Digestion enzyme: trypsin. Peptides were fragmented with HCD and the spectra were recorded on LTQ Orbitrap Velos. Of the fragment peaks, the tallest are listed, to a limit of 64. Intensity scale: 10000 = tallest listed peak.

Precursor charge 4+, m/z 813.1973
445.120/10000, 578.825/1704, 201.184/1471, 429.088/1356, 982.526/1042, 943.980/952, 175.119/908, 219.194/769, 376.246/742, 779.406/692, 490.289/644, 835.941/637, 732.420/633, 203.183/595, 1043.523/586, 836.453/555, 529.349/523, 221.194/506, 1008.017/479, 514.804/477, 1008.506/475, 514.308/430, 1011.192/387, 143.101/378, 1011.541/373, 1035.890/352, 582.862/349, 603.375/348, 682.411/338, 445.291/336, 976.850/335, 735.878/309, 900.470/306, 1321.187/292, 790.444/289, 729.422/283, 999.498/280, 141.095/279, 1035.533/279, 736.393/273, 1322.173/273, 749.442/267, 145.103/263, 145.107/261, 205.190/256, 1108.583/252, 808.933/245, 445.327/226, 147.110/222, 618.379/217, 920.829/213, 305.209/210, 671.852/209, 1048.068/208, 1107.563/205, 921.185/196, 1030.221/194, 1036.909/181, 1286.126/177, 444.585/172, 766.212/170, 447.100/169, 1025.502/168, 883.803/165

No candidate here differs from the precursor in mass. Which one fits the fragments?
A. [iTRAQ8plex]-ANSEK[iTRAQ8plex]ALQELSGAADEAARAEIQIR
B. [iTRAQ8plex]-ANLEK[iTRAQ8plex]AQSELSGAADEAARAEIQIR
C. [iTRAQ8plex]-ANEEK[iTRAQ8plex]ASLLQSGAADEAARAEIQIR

[iTRAQ8plex]-ANLEK[iTRAQ8plex]AQSELSGAADEAARAEIQIR, option B. Per candidate, the matched b and y ions number 14 for A, 22 for B and 12 for C.

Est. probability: 99%
Labelled peaks: y10^2 = 578.825, y18^2 = 943.980, y1 = 175.119, b1 = 376.246, y15^2 = 779.406, b2 = 490.289, y16^2 = 835.941, b4 = 732.420, y20^2 = 1043.523, y16^2 iso1 = 836.453, y4 = 529.349, y19^2 = 1008.017, y9^2 iso1 = 514.804, y19^2 iso1 = 1008.506, y9^2 = 514.308, b5^2 = 582.862, b3 = 603.375, b7^2 = 682.411, y14^2 = 735.878, y17^2 = 900.470, b9^2 = 790.444, y6 = 729.422, y19-NH3^2 = 999.498, prec-NH3^4 = 808.933, b6^2 = 618.379, y23^3 = 920.829, cleaved tag = 305.209, y12^2 = 671.852